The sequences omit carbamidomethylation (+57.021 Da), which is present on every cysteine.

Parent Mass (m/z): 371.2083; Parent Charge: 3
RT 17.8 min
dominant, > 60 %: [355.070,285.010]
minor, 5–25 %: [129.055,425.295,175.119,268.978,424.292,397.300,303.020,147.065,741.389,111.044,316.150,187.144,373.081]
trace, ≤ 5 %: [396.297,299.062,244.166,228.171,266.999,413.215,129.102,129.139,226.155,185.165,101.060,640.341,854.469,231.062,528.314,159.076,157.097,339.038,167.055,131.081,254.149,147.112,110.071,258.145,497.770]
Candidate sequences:
1. VGTLTNLHEK (90%)
Elemental formula: C48H82N14O16
Theoretical neutral mass: 1110.6033 Da
Share of listed intensity explained: 8%
Backbone bonds with an ion: 6 of 9
Source protein: Conserved protein (Rv1978, O53979)
Protein positions: 56-65
Protein's organism: Mycobacterium tuberculosis
Neutral mass: 1110.603 Da
Order not shown by the fragments: V1-G2, N6-L7, H8-E9
Fragment ions:
* 741.39 = y6
* 413.22 = y3
* 129.10 = a2
* 640.34 = y5
* 854.47 = y7
* 157.10 = b2
* 147.11 = y1
* 110.07 = imm. H
* 258.15 = b3
* 497.77 = y9-H2O++

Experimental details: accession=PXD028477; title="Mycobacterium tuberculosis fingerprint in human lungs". The study's record names Homo sapiens and Mycobacterium tuberculosis H37Rv. Proof-of-concept study testing whether pulmonary tuberculosis can be diagnosed from exhaled breath condensate (EBC) by detecting Mycobacterium tuberculosis lipids, lipoarabinomannan and proteins. Label-free proteomics compared individual EBCs from smear-positive adult TB patients and culture- or smear-positive children with healthy adults, healthy children and adults with bacterial pneumonia, and followed some children during anti-TB treatment. The peptides result from digestion with trypsin. The mass spectrometer was Q Exactive HF-X.